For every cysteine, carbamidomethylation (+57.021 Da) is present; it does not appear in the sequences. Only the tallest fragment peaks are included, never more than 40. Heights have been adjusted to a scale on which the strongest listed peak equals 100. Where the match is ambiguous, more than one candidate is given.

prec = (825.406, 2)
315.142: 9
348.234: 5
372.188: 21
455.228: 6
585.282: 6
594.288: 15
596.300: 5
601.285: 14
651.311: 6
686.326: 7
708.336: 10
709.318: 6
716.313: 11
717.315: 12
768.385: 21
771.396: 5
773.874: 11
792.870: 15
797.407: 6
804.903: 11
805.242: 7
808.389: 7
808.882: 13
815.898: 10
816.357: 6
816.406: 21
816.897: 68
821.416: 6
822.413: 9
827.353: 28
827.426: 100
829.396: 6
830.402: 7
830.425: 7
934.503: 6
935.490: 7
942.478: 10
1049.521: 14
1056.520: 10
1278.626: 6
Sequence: NKETQDLLNSCTVK
Confidence: 99%
Modifications: only the fixed ones; Monoisotopic mass: 1648.8090 Da; Bonds covered: 7 of 13; Protein: Chemotaxis protein MotB (motB, A0A1G5FXW6); Location: 30-43; Precursor neutral mass: 1648.797 Da; Residues whose order the peaks leave open: K2-E3, T4-Q5, S10-K14
Ions assigned:
mz,ion
816.897,p-NH3²⁺
768.385,y13²⁺
816.406,p-H2O²⁺
372.188,b3
594.288,y5
1049.521,y9
601.285,b5
716.313,b6
942.478,b8
708.336,y6
1056.520,b9
934.503,y8
1278.626,y11
821.416,y7
829.396,b7
455.228,b4-H2O

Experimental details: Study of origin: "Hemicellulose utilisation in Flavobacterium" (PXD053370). Sampled organism(s): Flavobacterium sp. F52. Sample conditions: material: whole cells; medium: minimal A medium with glucose. Enzyme: trypsin. Instrument: Orbitrap Fusion.